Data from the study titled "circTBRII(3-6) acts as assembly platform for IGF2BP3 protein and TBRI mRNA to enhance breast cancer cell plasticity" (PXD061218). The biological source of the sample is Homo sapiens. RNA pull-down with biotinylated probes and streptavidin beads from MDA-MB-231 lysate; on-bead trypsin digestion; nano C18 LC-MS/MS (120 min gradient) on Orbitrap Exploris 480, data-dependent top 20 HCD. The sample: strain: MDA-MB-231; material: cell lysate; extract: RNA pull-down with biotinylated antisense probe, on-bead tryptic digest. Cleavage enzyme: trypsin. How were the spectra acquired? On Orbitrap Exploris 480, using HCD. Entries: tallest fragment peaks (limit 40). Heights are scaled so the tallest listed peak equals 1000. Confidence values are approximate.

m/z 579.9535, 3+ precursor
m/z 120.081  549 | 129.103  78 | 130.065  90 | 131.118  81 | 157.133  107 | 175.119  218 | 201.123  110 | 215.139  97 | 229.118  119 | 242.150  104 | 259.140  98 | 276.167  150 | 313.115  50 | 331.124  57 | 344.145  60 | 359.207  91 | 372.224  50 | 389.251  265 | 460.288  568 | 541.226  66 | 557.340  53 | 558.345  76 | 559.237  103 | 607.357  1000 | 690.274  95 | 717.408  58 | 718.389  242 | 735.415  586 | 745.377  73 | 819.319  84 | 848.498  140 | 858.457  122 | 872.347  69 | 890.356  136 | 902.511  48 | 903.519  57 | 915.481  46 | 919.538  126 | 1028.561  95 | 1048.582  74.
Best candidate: LDDSQMEALQFALTR 0.99
Chemical formula: C74H120N20O26S
Precursor mass error: -1.0 ppm
Matched intensity: 86%
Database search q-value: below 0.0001
Protein: NFX1-type zinc finger-containing protein 1 (ZNFX1, Q9P2E3)
Protein positions: 598-612
Taxon: Homo sapiens
Order not fixed by the main ion series: L1-D2, S4-Q5
Peak assignments: 120.08 immonium F; 175.12 y(1); 201.12 a(2); 215.14 int LT; 229.12 b(2); 242.15 int LQ; 259.14 y(2)-NH3; 276.17 y(2); 313.12 int DSQ-H2O; 331.12 int DSQ; 344.15 b(3); 359.21 y(6)-H2O 2+; 372.22 y(3)-NH3; 389.25 y(3); 460.29 y(4); 541.23 b(5)-H2O; 559.24 b(5); 607.36 y(5); 690.27 b(6); 717.41 y(6)-H2O; 718.39 y(6)-NH3; 735.42 y(6); 819.32 b(7); 848.50 y(7); 872.35 b(8)-H2O; 890.36 b(8); 902.51 y(8)-NH3; 919.54 y(8); 1048.58 y(9)